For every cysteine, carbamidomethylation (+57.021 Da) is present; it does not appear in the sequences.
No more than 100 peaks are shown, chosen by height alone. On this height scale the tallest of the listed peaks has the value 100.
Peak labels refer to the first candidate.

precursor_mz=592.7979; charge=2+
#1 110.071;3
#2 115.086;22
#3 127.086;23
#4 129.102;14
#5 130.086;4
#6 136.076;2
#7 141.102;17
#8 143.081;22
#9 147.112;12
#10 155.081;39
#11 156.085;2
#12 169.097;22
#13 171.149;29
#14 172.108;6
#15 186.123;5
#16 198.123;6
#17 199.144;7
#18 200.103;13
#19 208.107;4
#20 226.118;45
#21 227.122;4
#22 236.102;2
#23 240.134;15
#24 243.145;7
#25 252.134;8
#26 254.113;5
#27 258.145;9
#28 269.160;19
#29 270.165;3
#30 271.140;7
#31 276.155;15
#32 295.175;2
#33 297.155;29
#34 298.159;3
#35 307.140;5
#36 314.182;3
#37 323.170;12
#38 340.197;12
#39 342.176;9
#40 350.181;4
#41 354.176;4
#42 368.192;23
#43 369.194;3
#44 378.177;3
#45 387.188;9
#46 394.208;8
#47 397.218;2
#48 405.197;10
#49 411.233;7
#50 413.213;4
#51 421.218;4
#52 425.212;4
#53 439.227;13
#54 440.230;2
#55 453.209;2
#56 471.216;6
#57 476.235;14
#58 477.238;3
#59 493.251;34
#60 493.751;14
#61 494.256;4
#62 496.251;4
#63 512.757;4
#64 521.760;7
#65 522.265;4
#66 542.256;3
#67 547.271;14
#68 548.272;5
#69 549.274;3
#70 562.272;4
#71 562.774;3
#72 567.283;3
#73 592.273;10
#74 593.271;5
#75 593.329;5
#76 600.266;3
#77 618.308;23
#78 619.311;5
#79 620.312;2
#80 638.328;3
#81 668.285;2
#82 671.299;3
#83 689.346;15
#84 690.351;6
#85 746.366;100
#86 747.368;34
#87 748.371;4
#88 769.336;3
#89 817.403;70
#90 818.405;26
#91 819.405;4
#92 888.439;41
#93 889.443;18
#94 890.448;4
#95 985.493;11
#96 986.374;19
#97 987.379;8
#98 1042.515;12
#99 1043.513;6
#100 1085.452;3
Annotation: 147.112: y1 +K, 276.155: y2 +E, 405.197: y3 +E, 476.235: y4 +A, 547.271: y5 +A, 618.308: y6 +A, 689.346: y7 +A, 746.366: y8 +G, 817.403: y9 +A, 888.439: y10 +A, 985.493: y11 +P, 493.251: y11 2+, 1042.515: y12 +G, 521.760: y12 2+, 143.081: b2 +AA, 200.103: b3 +G, 297.155: b4 +P, 368.192: b5 +A, 439.227: b6 +A, 496.251: b7 +G, 567.283: b8 +A, 638.328: b9 +A, 129.102: y1-H2O, 130.086: y1-NH3, 258.145: y2-H2O, 387.188: y3-H2O, 512.757: y12-H2O 2+, 350.181: b5-H2O, 421.218: b6-H2O, 115.086: a2, 172.108: a3, 269.160: a4, 340.197: a5, 411.233: a6, 127.086: int. GP-CO, 141.102: int. PA-CO, 155.081: int. GP, 169.097: int. PA, 226.118: int. AGP, 240.134: int. PAA, 271.140: int. AAGA, 156.085: int. GP M+1, 227.122: int. AGP M+1, 270.165: a4 M+1, 298.159: b4 M+1, 369.194: b5 M+1, 440.230: b6 M+1, 477.238: y4 M+1, 493.751: y11 2+ M+1, 494.256: y11 2+ M+2, 522.265: y12 2+ M+1, 548.272: y5 M+1, 549.274: y5 M+2, 619.311: y6 M+1, 620.312: y6 M+2, 690.351: y7 M+1, 747.368: y8 M+1, 748.371: y8 M+2, 818.405: y9 M+1, 819.405: y9 M+2, 889.443: y10 M+1, 890.448: y10 M+2, 1043.513: y12 M+1
Interpretation: AAGPAAGAAAAEEK 99%
Elemental formula: C49H81N15O19
Calculated mass: 1183.5833 Da
Bonds covered: 12 of 13
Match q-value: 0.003
Measured neutral mass: 1183.581 Da
Cleavage: one end was not made by the enzyme
Order not fixed by the main ion series: none

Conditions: Recorded for this sample: organism: human gut metagenome; material: feces (ex vivo cultured gut microbiota). Cleaved with trypsin. Instrument: Orbitrap Exploris 480 (fragmentation by HCD).